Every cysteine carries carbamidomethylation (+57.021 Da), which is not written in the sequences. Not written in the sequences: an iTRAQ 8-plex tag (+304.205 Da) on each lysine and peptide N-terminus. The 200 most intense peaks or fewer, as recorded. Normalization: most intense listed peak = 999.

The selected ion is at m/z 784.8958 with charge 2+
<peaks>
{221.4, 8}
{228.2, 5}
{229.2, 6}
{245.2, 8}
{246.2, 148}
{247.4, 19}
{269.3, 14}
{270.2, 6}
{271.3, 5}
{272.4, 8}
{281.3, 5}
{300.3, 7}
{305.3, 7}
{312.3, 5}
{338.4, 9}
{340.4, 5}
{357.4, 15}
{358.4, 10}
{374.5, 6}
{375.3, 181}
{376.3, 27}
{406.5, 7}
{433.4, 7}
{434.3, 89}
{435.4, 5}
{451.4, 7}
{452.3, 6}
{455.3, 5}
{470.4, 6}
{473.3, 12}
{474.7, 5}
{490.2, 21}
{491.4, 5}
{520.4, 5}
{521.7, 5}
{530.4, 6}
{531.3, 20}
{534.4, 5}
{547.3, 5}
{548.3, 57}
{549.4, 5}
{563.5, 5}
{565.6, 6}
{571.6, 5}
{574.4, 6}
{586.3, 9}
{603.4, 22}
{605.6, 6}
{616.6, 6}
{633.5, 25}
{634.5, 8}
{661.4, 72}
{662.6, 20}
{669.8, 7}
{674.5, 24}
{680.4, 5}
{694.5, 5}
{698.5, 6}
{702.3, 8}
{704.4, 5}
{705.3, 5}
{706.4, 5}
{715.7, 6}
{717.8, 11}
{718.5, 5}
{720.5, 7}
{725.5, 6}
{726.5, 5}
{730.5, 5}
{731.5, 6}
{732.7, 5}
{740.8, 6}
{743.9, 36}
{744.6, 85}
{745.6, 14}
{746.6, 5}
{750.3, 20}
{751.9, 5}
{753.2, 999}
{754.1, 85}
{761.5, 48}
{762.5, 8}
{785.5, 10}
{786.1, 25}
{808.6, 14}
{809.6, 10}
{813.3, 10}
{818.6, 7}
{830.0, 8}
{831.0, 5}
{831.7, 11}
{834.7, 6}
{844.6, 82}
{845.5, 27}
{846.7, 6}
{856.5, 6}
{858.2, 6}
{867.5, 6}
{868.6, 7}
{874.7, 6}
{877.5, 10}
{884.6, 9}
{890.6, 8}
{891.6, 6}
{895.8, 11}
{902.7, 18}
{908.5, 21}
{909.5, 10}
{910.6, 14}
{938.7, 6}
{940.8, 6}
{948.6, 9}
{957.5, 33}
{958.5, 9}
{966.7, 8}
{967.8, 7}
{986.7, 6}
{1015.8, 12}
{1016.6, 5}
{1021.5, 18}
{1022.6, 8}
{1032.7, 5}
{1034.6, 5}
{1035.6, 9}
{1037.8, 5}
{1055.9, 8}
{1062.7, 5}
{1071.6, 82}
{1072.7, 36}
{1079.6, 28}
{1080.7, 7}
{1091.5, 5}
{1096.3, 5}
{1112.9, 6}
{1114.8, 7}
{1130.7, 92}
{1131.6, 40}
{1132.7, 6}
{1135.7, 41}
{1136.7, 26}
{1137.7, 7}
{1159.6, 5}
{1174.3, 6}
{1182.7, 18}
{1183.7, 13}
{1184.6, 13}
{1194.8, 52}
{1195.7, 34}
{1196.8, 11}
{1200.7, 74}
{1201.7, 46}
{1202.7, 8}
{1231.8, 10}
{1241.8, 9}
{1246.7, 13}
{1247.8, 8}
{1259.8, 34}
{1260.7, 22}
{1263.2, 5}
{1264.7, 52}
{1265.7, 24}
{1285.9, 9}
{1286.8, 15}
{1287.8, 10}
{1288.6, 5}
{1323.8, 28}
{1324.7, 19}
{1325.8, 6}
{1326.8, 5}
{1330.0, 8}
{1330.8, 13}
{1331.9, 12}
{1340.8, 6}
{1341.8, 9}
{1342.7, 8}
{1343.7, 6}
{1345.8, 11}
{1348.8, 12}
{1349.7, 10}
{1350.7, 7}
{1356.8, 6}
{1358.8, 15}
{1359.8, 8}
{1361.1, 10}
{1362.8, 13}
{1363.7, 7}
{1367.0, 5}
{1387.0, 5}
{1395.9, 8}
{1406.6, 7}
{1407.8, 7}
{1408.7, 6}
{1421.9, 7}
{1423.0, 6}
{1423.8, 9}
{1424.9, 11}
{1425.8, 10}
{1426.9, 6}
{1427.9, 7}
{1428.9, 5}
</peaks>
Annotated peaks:
mz,ion
246.2,y2
375.3,y3
490.2,y4
603.4,y5
674.5,y6
761.5,y7
908.5,y8
1135.7,y10
434.3,b1
548.3,b2
661.4,b3
1079.6,b7
1194.8,b8
1323.8,b9
633.5,a3
376.3,y3 M+1
435.4,b1 M+1
491.4,y4 M+1
549.4,b2 M+1
662.6,b3 M+1
762.5,y7 M+1
909.5,y8 M+1
1080.7,b7 M+1
1136.7,y10 M+1
1195.7,b8 M+1
1324.7,b9 M+1
Peptide call: ENLM[Oxidation]SALDEAR
Confidence: confident, 99%
Modified residues: oxidation on M4 | Chemical formula: C57[13C]7H109N18[15N]O24S | Calculated mass: 1567.7819 Da | Error: -3.1 ppm | Matched intensity: 25% | Bonds covered: 9 of 10 | Order not shown by the fragments: A10-R11

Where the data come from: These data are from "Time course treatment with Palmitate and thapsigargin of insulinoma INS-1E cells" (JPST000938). The sample was taken from Rattus rattus. Experimental condition: material: INS-1E insulinoma cells; strain: INS-1E. The digestion used trypsin. Recorded with CID fragmentation (instrument: LTQ Orbitrap Velos). Expect fragment mass errors of up to 0.5 m/z.